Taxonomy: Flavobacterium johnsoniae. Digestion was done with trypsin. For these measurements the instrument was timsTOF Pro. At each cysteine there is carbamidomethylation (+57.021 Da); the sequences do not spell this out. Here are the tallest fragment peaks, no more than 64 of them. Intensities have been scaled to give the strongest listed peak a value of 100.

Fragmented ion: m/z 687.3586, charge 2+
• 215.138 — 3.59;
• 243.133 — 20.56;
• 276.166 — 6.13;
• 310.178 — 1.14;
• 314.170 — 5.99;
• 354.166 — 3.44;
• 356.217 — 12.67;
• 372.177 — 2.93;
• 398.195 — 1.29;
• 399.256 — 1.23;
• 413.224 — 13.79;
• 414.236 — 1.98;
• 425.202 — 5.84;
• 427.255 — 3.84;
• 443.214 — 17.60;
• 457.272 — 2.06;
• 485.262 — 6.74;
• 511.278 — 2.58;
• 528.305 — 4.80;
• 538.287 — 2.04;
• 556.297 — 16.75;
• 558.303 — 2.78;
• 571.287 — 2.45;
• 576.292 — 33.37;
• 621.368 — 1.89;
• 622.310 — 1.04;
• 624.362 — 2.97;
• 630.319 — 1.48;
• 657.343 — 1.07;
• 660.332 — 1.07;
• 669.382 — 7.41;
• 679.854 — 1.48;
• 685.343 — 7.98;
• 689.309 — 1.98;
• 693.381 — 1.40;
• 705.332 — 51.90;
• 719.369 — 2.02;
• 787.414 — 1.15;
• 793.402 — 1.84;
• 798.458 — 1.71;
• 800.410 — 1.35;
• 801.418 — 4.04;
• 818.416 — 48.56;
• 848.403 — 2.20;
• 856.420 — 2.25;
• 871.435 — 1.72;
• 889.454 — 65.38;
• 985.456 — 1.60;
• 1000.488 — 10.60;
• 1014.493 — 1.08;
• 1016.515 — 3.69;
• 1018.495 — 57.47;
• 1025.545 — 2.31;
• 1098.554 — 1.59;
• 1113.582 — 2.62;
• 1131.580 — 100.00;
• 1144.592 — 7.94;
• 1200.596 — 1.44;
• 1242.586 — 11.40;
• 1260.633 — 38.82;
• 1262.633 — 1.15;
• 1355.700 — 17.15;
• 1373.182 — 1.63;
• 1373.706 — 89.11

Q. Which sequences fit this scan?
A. IELEALEYHTR
How sure: near certain

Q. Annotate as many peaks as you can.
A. 215.138: a2, 243.133: b2, 276.166: y2, 314.170: internal-LEA, 354.166: internal-ELE-H2O, 356.217: b3, 372.177: internal-ELE, 413.224: y3, 427.255: internal-LEAL, 443.214: internal-ELEA, 485.262: b4, 528.305: a5, 538.287: b5-H2O, 556.297: b5, 576.292: y4, 622.310: y10-NH3(2+), 669.382: b6, 705.332: y5, 800.410: y6-H2O, 818.416: y6, 871.435: y7-H2O, 889.454: y7, 1000.488: y8-H2O, 1018.495: y8, 1098.554: b9, 1113.582: y9-H2O, 1131.580: y9, 1260.633: y10, 1373.706: parent

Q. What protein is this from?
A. Transcriptional regulator, TetR family (SAMN05444388_101685, A0A1M5H387), residues 169 to 179 (other genes whose proteins hold it: 1).

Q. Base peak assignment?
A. The peak at m/z 1131.580 comes from y9, that is, the last 9 residues (LEALEYHTR), charge 1+.

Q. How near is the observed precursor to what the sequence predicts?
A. m/z calculated: 687.3566. Resulting error: +2.9 ppm.

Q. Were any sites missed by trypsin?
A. The peptide contains none.